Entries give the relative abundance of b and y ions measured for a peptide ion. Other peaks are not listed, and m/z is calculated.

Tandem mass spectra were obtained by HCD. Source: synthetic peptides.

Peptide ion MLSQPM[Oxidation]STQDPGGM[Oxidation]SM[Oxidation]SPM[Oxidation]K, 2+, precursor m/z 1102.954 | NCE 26
245.132; 13 (b2)
391.201; 9 (y3)
460.222; 8 (b4)
478.233; 5 (y4)
625.268; 2 (y5)
704.311; 5 (b6)
712.300; 5 (y6)
791.343; 3 (b7)
859.336; 2 (y7)
873.346; 100 (y16(2+))
892.390; 2 (b8)
916.357; 3 (y8)
937.375; 10 (y17(2+))
980.891; 13 (y18(2+))
1020.449; 3 (b9)
1070.432; 67 (y10)
1135.476; 19 (b10)
1185.458; 13 (y11)
1232.529; 2 (b11)
1313.517; 6 (y12)
1414.565; 5 (y13)
1501.597; 8 (y14)
1745.685; 14 (y16)
1814.706; 2 (b17)

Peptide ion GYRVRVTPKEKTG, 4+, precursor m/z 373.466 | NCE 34
177.087; 13 (y2)
189.100; 1 (b3(2+))
211.459; 2 (b5(3+))
221.092; 6 (b2)
278.164; 2 (b7(3+))
287.168; 4 (y8(3+))
305.182; 15 (y3)
316.685; 54 (b5(2+))
330.190; 6 (y6(2+))
339.201; 5 (y9(3+))
353.214; 3 (b9(3+))
366.219; 15 (b6(2+))
372.224; 2 (y10(3+))
377.193; 9 (b3)
396.228; 9 (b10(3+))
416.743; 100 (b7(2+))
424.258; 3 (y11(3+))
434.225; 16 (y4)
438.926; 10 (b11(3+))
465.269; 4 (b8(2+))
472.609; 2 (b12(3+))
476.262; 3 (b4)
478.612; 1 (y12(3+))
529.317; 24 (b9(2+))
557.833; 3 (y10(2+))
562.320; 8 (y5)
593.838; 8 (b10(2+))
632.363; 2 (b5)
657.886; 2 (b11(2+))
659.372; 3 (y6)
731.431; 1 (b6)

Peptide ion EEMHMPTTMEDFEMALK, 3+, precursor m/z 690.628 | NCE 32
147.113; 45 (y1)
259.092; 5 (b2)
260.197; 27 (y2)
331.234; 33 (y3)
462.274; 37 (y4)
479.194; 6 (b8(2+))
527.192; 37 (b4)
591.317; 33 (y5)
658.232; 74 (b5)
738.385; 51 (y6)
853.412; 100 (y7)
856.333; 13 (b7)
957.380; 23 (b8)
982.455; 94 (y8)
1088.421; 6 (b9)
1113.495; 21 (y9)
1214.543; 6 (y10)

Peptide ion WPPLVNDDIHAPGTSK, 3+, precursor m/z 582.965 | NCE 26
147.113; 1 (y1)
234.145; 1 (y2)
284.139; 14 (b2)
335.193; 1 (y3)
349.185; 6 (y7(2+))
381.192; 1 (b3)
392.214; 1 (y4)
405.727; 13 (y8(2+))
463.241; 1 (y9(2+))
489.267; 15 (y5)
494.276; 1 (b4)
560.304; 8 (y6)
577.775; 2 (y11(2+))
593.345; 1 (b5)
594.296; 1 (b10(2+))
627.310; 9 (y12(2+))
683.852; 5 (y13(2+))
697.363; 4 (y7)
732.378; 100 (y14(2+))
780.904; 21 (y15(2+))
800.891; 1 (b15(2+))
810.447; 2 (y8)
925.474; 1 (y9)
937.441; 2 (b8)
1040.501; 1 (y10)
1050.526; 1 (b9)
1154.544; 3 (y11)
1253.612; 1 (y12)

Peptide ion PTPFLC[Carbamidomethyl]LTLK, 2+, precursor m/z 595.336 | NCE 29
147.113; 6 (y1)
199.108; 34 (b2)
260.197; 2 (y2)
361.245; 3 (y3)
443.229; 2 (b4)
447.760; 1 (y7(2+))
474.329; 3 (y4)
496.286; 100 (y8(2+))
546.810; 10 (y9(2+))
634.359; 11 (y5)
747.443; 24 (y6)
894.512; 19 (y7)
930.475; 1 (b8)
991.565; 88 (y8)
1092.612; 8 (y9)

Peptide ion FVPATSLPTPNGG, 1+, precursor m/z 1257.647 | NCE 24
344.156; 19 (y4)
516.282; 3 (b5)
542.257; 100 (y6)
603.314; 4 (b6)
655.341; 12 (y7)
716.398; 26 (b7)
742.373; 7 (y8)
813.451; 2 (b8)
843.421; 4 (y9)
914.498; 20 (b9)
1011.511; 60 (y11)
1125.594; 4 (b11)

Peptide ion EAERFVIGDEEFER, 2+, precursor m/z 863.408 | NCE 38
175.119; 96 (y1)
201.087; 17 (b2)
304.162; 7 (y2)
330.130; 5 (b3)
486.231; 27 (b4)
580.273; 30 (y4)
633.299; 9 (b5)
698.846; 31 (y11(2+))
709.315; 100 (y5)
732.367; 20 (b6)
763.368; 5 (y12(2+))
798.886; 32 (y13(2+))
824.342; 9 (y6)
845.452; 22 (b7)
881.364; 67 (y7)
902.473; 9 (b8)
994.448; 62 (y8)
1017.500; 89 (b9)
1093.516; 44 (y9)
1146.543; 28 (b10)
1240.584; 45 (y10)
1275.585; 33 (b11)
1422.654; 7 (b12)
1551.696; 11 (b13)

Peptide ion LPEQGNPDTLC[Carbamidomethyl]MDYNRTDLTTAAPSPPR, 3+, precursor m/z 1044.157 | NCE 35
175.119; 6 (y1)
211.144; 13 (b2)
340.187; 8 (b3)
369.224; 9 (y3)
468.245; 6 (b4)
525.267; 4 (b5)
553.309; 13 (y5)
624.346; 8 (y6)
639.310; 11 (b6)
695.383; 5 (y7)
748.894; 5 (y14(2+))
796.431; 4 (y8)
830.426; 32 (y15(2+))
887.940; 4 (y16(2+))
897.479; 7 (y9)
953.460; 9 (y17(2+))
1010.563; 21 (y10)
1033.475; 31 (y18(2+))
1090.017; 10 (y19(2+))
1125.590; 6 (y11)
1140.541; 41 (y20(2+))
1198.054; 8 (y21(2+))
1246.581; 100 (y22(2+))
1303.602; 10 (y23(2+))
1332.113; 30 (y24(2+))
1396.142; 10 (y25(2+))
1460.664; 11 (y26(2+))

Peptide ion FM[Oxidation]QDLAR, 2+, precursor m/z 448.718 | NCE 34
175.119; 27 (y1)
246.156; 12 (y2)
295.111; 13 (b2)
359.240; 39 (y3)
375.184; 13 (y6(2+))
474.267; 31 (y4)
538.197; 2 (b4)
602.326; 100 (y5)
749.361; 18 (y6)

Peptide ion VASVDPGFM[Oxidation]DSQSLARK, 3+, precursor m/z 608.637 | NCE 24
147.113; 1 (y1)
171.113; 28 (b2)
258.145; 7 (b3)
303.214; 1 (y2)
357.213; 1 (b4)
374.251; 1 (y3)
395.233; 1 (y7(2+))
472.240; 5 (b5)
487.335; 1 (y4)
526.264; 1 (y9(2+))
574.367; 1 (y5)
599.798; 3 (y10(2+))
628.309; 3 (y11(2+))
676.835; 100 (y12(2+))
734.348; 39 (y13(2+))
783.883; 13 (y14(2+))
789.458; 2 (y7)
827.399; 98 (y15(2+))
862.917; 29 (y16(2+))
904.485; 1 (y8)
1051.520; 1 (y9)
1352.663; 1 (y12)